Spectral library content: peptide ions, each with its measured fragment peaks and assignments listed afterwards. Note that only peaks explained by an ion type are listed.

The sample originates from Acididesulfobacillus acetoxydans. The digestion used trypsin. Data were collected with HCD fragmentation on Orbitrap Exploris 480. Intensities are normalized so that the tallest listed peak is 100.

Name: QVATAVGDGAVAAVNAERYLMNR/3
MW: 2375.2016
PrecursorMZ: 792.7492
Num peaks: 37
101.072 9 a1
102.056 5 E immonium
129.067 3 int(GA)
136.077 8 Y immonium
145.099 3 int(AT-CO)
155.082 4 int(AT-H2O)
171.114 5 int(VA)
173.093 6 int(AT)
175.120 6 y1
200.141 35 a2
210.125 9 b2-H2O
228.136 19 b2
281.162 6 b3-H2O
282.147 4 b3-NH3
299.173 11 b3
382.210 6 b4-H2O
383.194 11 b4-NH3
453.248 8 b5-H2O
454.231 7 b5-NH3
552.318 3 b6-H2O
704.367 4 y12^2
753.901 5 y13^2
786.745 35 parent-H2O^3
789.413 4 y14^2
789.915 7 y14^2 iso1
817.930 47 y15^2
852.451 4 y6
875.441 10 y16^2
895.449 7 y17-NH3^2
903.956 100 y17^2
953.490 50 y18^2
989.006 35 y19^2
1039.534 38 y20^2
1066.039 4 y21-H2O^2
1075.059 60 y21^2
1124.587 4 y22^2
1149.562 4 y9-NH3
Match probability: 99%

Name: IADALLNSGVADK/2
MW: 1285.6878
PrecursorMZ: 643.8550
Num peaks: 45
129.103 25 y1-H2O
130.088 4 y1-NH3
147.114 10 y1
157.135 49 a2
159.078 4 int(AD-CO)
185.130 40 b2
187.073 9 int(AD)
199.182 4 int(LL-CO)
200.141 6 int(LN-CO)
227.178 4 int(LL)
228.136 3 int(LN)
258.110 20 int(ADA)
259.107 3 int(NSG)
262.139 9 y2
298.215 5 int(ALL)
300.157 60 b3
315.169 2 y3-H2O
333.179 19 y3
343.200 16 a4
353.183 3 b4-H2O
358.177 3 int(NSGV)
371.195 44 b4
413.240 9 int(DALL)
432.250 4 y4
456.285 12 a5
466.268 2 b5-H2O
484.280 19 b5
489.269 12 y5
558.294 3 y6-H2O
576.303 22 y6
597.371 3 b6
634.849 6 parent-H2O^2
672.334 3 y7-H2O
673.323 9 y7-NH3
690.346 64 y7
785.423 5 y8-H2O
786.407 6 y8-NH3
803.431 100 y8
916.515 50 y9
987.551 27 y10
1084.566 3 y11-H2O
1085.567 4 y11-H2O iso1
1102.580 72 y11
1156.597 3 y12-NH3
1173.617 37 y12
Match probability: 99%

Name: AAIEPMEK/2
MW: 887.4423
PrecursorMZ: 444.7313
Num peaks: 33
102.056 2 E immonium
104.053 1 M immonium
115.087 39 a2
129.103 11 y1-H2O
130.087 5 y1-NH3
143.082 24 b2
147.114 9 y1
157.134 14 int(AI-CO)
185.130 7 int(AI)
201.107 3 int(PM-CO)
215.140 16 int(IE-CO)
229.102 5 int(PM)
243.135 14 int(IE)
252.629 3 y4^2
256.167 6 b3
258.147 7 y2-H2O
261.092 3 int(ME)
276.157 10 y2
296.162 1 int(AIE-H2O)
314.173 2 int(AIE)
340.134 6 int(EPM-H2O)
340.188 2 int(IEP)
358.145 14 int(EPM)
373.694 2 y6^2
385.210 1 b4
407.198 7 y3
486.239 3 y4-H2O
487.185 2 int(EPME)
504.251 100 y4
615.284 32 y5-H2O
633.295 27 y5
746.379 34 y6
817.418 9 y7
Match probability: 99%